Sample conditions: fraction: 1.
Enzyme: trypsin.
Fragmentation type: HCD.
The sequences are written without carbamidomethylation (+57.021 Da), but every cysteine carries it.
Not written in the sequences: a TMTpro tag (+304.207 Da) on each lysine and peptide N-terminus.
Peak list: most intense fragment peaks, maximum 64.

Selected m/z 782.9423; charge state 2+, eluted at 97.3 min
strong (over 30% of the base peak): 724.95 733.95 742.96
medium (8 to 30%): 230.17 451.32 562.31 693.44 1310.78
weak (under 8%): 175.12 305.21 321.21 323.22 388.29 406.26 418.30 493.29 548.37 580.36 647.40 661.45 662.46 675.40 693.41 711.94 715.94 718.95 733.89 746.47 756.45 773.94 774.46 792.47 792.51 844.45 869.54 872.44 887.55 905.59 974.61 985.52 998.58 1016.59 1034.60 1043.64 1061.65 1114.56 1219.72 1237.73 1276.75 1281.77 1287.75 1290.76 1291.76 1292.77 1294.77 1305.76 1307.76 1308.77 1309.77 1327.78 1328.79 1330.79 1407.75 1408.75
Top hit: TSS[+79.9663]LVLEK (confident)
Modifications: phosphorylation on S3 | Formula: C54[13C]14H120N11[15N]4O23P | Calculated mass: 1563.8770 Da | Explained intensity: 51% | Cleavages seen: 7 of 7 | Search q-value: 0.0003 | Observed mass: 1563.870 Da | Order not shown by the fragments: none
Assigned peaks: y(1) = 451.32; y(2) = 580.36; y(3) = 693.44; y(4) = 792.51; y(5) = 905.59; b(1) = 406.26; b(2) = 493.29; b(5) = 872.44; b(6) = 985.52; b(7) = 1114.56; y(6)-H3PO4 = 974.61; y(7)-H3PO4 = 1061.65; b(3)-H3PO4 = 562.31; b(4)-H3PO4 = 675.40; b(5)-H3PO4 = 774.46; b(6)-H3PO4 = 887.55; b(7)-H3PO4 = 1016.59; a(5) = 844.45; precursor-H3PO4++ = 733.95; precursor-H2O++ = 773.94; whole tag = 305.21